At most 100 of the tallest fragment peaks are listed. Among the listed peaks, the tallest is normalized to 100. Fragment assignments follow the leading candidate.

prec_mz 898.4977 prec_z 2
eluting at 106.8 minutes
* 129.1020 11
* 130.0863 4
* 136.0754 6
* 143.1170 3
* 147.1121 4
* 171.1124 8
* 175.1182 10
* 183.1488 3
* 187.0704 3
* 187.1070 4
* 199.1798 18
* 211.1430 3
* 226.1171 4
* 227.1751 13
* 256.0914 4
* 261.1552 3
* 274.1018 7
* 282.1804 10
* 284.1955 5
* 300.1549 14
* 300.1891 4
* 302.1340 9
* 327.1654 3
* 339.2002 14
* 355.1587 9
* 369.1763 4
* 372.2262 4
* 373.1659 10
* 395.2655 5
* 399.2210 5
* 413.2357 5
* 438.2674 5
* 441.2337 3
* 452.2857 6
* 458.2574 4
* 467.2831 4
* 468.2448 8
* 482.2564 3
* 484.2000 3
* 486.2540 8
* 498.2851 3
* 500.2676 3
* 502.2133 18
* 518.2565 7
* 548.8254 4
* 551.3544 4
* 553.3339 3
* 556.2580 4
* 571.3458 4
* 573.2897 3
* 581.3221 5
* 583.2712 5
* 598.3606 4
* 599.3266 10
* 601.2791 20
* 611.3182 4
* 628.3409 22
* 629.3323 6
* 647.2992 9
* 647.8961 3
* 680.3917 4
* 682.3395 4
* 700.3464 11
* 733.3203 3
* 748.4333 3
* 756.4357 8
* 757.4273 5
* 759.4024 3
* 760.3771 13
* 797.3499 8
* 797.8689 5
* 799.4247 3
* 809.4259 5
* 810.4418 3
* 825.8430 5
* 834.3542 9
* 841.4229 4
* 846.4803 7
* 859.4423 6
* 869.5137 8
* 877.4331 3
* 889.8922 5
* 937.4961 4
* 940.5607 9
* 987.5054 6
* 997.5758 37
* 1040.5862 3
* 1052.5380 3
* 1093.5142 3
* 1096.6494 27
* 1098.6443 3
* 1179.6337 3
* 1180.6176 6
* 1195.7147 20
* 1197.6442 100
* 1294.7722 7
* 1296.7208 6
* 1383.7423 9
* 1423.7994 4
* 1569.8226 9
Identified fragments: 175.1182 y1, 300.1549 internal VAE, 302.1340 b3, 339.2002 internal PIQ, 355.1587 b4-H2O, 373.1659 b4, 399.2210 internal VAEV, 484.2000 b5-H2O, 502.2133 b5, 548.8254 y10²⁺, 573.2897 a6, 583.2712 b6-H2O, 598.3606 y11²⁺, 601.2791 b6, 611.3182 y5-NH3, 628.3409 y5, 647.8961 y12²⁺, 682.3395 b7-H2O, 700.3464 b7, 756.4357 y6, 799.4247 b8, 846.4803 y16-NH3²⁺, 869.5137 y7, 940.5607 y8, 997.5758 y9, 1096.6494 y10, 1195.7147 y11, 1294.7722 y12, 1423.7994 y13
First choice: SDVAEVVVGALKPIQDR [98%]
Mods: none; Molecular formula: C78H134N22O26; Error: -1.7 ppm; Matched intensity: 39%; Cleavages seen: 11 of 16; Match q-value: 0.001; Protein: Tryptophan--tRNA ligase (trpS, A0ABN3Z9P5); Protein positions: 271-287; Organism: Bacillus atrophaeus; Order not shown by the fragments: S1-V3, P13-D16

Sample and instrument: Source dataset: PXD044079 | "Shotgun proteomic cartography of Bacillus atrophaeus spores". The sample under study is from Bacillus atrophaeus ATCC 9372. Protease: trypsin. The experiment used Q Exactive HF as its mass spectrometer.